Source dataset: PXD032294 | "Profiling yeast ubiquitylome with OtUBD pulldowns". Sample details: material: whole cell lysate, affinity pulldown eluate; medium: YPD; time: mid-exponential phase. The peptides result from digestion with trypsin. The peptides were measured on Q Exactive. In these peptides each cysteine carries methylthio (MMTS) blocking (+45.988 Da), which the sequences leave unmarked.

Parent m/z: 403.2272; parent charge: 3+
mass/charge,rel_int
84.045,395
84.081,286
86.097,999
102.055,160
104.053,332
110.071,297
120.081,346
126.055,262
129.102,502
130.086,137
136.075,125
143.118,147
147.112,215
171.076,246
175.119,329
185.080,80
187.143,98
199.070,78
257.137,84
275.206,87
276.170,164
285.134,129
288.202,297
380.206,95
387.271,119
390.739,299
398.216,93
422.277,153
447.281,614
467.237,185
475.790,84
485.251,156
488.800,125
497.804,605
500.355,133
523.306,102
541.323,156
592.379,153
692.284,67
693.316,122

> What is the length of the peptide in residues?
A total of 10 residues.

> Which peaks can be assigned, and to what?
86.10 = L/I immonium, 129.10 = y(1)-H2O, 120.08 = F immonium, 104.05 = M immonium, 110.07 = H immonium, 84.08 = K-NH3 immonium, 147.11 = y(1), 467.24 = b(8)^2+, 485.25 = b(4), 422.28 = y(3), 592.38 = y(5), 130.09 = y(1)-NH3, 285.13 = b(2), 380.21 = b(3)-H2O, 398.22 = b(3), 275.21 = y(2), 257.14 = a(2)

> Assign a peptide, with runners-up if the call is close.
- HFLSMGIFKK | almost certain, 99%

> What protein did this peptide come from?
Uncharacterized peptidase YFR006W (YFR006W, P43590), residues 380 to 389.

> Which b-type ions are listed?
b2, b3, b4 and b8.

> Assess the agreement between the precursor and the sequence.
That is an error of +1.2 ppm, since the calculated m/z is 403.2267.